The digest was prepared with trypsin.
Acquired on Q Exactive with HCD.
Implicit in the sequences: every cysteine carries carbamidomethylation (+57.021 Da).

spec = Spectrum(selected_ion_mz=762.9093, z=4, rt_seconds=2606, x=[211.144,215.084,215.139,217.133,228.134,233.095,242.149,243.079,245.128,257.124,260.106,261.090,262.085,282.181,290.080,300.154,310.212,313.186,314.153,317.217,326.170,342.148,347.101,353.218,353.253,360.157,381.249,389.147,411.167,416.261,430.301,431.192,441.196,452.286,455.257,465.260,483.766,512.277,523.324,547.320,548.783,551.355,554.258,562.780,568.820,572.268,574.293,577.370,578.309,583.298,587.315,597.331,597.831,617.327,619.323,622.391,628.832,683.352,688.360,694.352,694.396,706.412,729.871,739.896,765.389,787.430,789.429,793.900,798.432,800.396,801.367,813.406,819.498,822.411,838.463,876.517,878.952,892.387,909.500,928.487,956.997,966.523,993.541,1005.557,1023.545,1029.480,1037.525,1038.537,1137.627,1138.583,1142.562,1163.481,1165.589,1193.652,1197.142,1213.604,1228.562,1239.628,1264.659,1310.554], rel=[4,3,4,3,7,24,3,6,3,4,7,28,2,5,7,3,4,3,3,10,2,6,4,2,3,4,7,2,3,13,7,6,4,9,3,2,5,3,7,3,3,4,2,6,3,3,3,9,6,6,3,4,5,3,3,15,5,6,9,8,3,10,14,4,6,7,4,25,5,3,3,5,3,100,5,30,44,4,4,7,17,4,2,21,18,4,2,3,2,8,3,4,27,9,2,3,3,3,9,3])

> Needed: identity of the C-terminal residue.
R, that is, arginine.

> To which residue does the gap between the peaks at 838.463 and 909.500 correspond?
Here the gap is 71.037, a match for alanine (A) with its residue mass of 71.037.

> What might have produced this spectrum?
1) APLVAAVSEAGGLGVLGGAAMTPEELRDQIR - 0.98

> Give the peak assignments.
y15++ at 822.411, y16++ at 878.952, y14++ at 793.900, int MT at 233.095, b12 at 1023.545, y18++ at 956.997, b7 at 622.391, y12++ at 729.871, y3 at 416.261, b14 at 1193.652, b5 at 452.286, y9-NH3 at 1138.583, y11++ at 694.352, b6 at 523.324, int GGL at 228.134, b4 at 381.249, y17++ at 928.487, y9++ at 578.309, y13++ at 765.389, y10++ at 628.832, b9 at 838.463, b3 at 282.181, y15-H2O++ at 813.406, int PLVAAV at 551.355, b10 at 909.500, int PLV at 310.212, int GGAA at 257.124, b11 at 966.523, int PL at 211.144, int QI at 242.149, y17+++ at 619.323, a4 at 353.253, y10-NH3 at 1239.628, int MT-H2O at 215.084, y7++ at 465.260
Likely also present: EMVCEGLEFLGIK [z=2] - b2 at 261.090, y3 at 317.217, b3 at 360.157, y4 at 430.301, y5 at 577.370, y6 at 706.412, y7 at 819.498, y8 at 876.517, y9 at 1005.557, y10 at 1165.589, y11 at 1264.659